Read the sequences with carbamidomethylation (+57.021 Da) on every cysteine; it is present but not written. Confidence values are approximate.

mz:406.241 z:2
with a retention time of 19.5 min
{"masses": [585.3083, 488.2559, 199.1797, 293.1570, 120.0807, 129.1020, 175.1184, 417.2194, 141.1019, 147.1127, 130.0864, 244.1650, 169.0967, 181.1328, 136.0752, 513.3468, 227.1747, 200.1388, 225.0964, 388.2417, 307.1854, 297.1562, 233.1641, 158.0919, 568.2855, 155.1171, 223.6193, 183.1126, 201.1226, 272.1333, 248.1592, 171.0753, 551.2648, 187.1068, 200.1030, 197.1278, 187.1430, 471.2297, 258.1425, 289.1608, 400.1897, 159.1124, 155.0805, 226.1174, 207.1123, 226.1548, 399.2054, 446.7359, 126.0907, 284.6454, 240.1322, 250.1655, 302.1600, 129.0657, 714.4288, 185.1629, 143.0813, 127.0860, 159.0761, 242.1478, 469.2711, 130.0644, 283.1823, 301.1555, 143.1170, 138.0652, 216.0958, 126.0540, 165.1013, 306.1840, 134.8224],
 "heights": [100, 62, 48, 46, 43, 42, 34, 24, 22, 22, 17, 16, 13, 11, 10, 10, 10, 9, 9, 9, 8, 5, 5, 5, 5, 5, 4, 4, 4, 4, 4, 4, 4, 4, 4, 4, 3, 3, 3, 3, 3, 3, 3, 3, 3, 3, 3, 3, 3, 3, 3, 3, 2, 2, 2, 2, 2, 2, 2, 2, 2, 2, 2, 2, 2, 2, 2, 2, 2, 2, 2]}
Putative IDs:
- LLPAQNR, 98%
Modifications: none
Elemental formula: C35H62N12O10
Calculated mass: 810.4712 Da
From protein: Adenomatous polyposis coli protein (Apc, Q61315)
Protein's organism: Mus musculus
Stretches of unproven order: none
Ions assigned:
| m/z | ion |
|---|---|
| 175.1184 | y1+ |
| 289.1608 | y2+ |
| 417.2194 | y3+ |
| 488.2559 | y4+ |
| 585.3083 | y5+ |
| 293.1570 | y5++ |
| 227.1747 | b2+ |
| 158.0919 | y1-NH3+ |
| 272.1333 | y2-NH3+ |
| 399.2054 | y3-H2O+ |
| 400.1897 | y3-NH3+ |
| 471.2297 | y4-NH3+ |
| 568.2855 | y5-NH3+ |
| 284.6454 | y5-NH3++ |
| 199.1797 | a2+ |
| 141.1019 | internal PA-CO |
| 169.0967 | internal PA |
| 200.1030 | internal AQ |
| 297.1562 | internal PAQ |

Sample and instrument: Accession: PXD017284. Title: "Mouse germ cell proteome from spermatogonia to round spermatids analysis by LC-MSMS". Source organism: Mus musculus. Conditions of this sample: material: male germ cells; fraction: fraction 5. Digested with trypsin. Spectra were recorded on Q Exactive HF using HCD fragmentation.